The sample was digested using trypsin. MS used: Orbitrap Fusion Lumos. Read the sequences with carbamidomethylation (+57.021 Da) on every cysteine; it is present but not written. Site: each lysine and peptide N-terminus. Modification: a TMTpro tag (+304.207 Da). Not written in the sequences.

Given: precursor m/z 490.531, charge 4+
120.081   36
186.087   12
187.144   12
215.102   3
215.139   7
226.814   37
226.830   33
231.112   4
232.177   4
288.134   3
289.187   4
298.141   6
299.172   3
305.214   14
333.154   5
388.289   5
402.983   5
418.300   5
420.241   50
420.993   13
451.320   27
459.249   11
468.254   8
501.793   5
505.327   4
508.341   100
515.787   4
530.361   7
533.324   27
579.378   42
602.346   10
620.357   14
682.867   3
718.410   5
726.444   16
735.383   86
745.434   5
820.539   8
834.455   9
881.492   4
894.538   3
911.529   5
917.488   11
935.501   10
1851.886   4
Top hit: DLSDVTLGQFAGK
Conf.: 99%
Other candidates: none found
PTMs: only the fixed ones; Explained intensity: 73%; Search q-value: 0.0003; Stretches of unproven order: G8-Q9
Fragment matches:
120.081   36 = immonium F
186.087   12 = int. GQ
187.144   12 = int. TL-CO
215.102   3 = int. DV
215.139   7 = int. TL
226.814   37 = none
226.830   33 = none
231.112   4 = none
232.177   4 = none
288.134   3 = none
289.187   4 = none
298.141   6 = none
299.172   3 = int. LGQ
305.214   14 = cleaved tag
333.154   5 = int. GQF
388.289   5 = none
402.983   5 = none
418.300   5 = none
420.241   50 = b1
420.993   13 = none
451.320   27 = y1
459.249   11 = none
468.254   8 = none
501.793   5 = none
505.327   4 = a2
508.341   100 = y2
515.787   4 = none
530.361   7 = none
533.324   27 = b2
579.378   42 = y3
602.346   10 = b3-H2O
620.357   14 = b3
682.867   3 = none
718.410   5 = none
726.444   16 = y4
735.383   86 = b4
745.434   5 = none
820.539   8 = none
834.455   9 = b5
881.492   4 = none
894.538   3 = none
911.529   5 = y6
917.488   11 = b6-H2O
935.501   10 = b6
1851.886   4 = none